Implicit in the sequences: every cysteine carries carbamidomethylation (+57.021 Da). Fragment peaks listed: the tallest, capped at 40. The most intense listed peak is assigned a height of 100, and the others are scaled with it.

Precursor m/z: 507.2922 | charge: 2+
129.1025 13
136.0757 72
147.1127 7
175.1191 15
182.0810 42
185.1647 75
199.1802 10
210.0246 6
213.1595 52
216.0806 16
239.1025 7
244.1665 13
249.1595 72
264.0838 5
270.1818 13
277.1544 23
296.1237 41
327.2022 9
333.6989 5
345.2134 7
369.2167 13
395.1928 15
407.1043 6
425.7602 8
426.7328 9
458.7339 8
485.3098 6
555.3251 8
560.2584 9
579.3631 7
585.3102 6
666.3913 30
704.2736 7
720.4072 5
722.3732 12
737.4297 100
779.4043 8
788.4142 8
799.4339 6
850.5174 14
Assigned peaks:
- imm Y, 136.0757
- y1, 175.1191
- a2, 249.1595
- b2, 277.1544
- y5^2, 333.6989
- y6^2, 369.2167
- y7^2, 425.7602
- y4, 579.3631
- y5, 666.3913
- y6-17, 720.4072
- y6, 737.4297
- y7, 850.5174
Call: YLASYLKR 99%
Mods: none | Chemical formula: C48H76N12O12 | Explained intensity: 46% | Bond coverage: 5 of 7 | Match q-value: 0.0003 | Residues whose order the peaks leave open: Y5-K7

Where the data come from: The sample was prepared from Mus musculus. Conditions of this sample: material: liver; time: adult; extract: 80S ribosome (monosome) proteins. The proteins had been digested by trypsin. Tandem mass spectra were obtained on Orbitrap Fusion Lumos by means of HCD fragmentation.